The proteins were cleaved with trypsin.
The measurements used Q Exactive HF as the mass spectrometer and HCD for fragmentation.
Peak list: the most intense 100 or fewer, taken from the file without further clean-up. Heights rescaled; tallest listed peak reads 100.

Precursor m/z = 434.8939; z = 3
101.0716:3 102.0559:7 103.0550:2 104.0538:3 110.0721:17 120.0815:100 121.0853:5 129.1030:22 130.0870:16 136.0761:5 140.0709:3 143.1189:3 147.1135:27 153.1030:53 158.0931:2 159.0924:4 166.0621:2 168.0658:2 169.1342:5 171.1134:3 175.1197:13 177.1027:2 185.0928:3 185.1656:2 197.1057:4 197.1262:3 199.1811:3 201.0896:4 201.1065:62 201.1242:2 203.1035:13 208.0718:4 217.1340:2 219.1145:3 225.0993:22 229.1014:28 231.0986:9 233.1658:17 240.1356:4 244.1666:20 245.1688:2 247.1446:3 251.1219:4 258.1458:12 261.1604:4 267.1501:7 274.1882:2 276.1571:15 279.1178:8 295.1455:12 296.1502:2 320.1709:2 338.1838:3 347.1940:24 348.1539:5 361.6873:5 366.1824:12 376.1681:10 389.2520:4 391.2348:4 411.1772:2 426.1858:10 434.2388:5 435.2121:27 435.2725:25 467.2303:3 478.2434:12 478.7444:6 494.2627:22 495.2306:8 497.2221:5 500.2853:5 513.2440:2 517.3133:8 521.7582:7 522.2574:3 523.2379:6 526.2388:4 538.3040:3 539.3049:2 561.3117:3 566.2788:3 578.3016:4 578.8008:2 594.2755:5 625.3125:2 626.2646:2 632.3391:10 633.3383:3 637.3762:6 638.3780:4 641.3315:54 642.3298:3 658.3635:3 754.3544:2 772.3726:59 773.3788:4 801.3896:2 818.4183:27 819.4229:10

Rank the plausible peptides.
FLSHWDQLTR - 0.99

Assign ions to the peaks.
120.0815 [F immonium], 818.4183 [y6], 110.0721 [H immonium], 233.1658 [a2], 175.1197 [y1], 478.2434 [y7(2+)], 632.3391 [y5], 819.4229 [y6 M+1], 517.3133 [y4], 521.7582 [y8(2+)], 478.7444 [y7(2+) M+1], 121.0853 [F immonium M+1], 500.2853 [y4-NH3], 261.1604 [b2], 578.3016 [y9(2+)], 159.0924 [W immonium], 389.2520 [y3], 101.0716 [Q immonium], 338.1838 [int LSH], 522.2574 [y8(2+) M+1], 633.3383 [y5 M+1], 513.2440 [y8-NH3(2+)], 411.1772 [int SHW], 801.3896 [y6-NH3], 320.1709 [int LSH-H2O], 158.0931 [y1-NH3], 578.8008 [y9(2+) M+1]

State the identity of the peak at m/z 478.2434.
The identity of the m/z 478.2434 peak is y7(2+): the last 7 residues (HWDQLTR), charge 2+.

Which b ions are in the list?
b2.

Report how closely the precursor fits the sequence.
Using the theoretical m/z of 434.8912, one obtains an error of +6.3 ppm.

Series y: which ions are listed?
y1, y3, y4, y5, y6, y7, y8 and y9.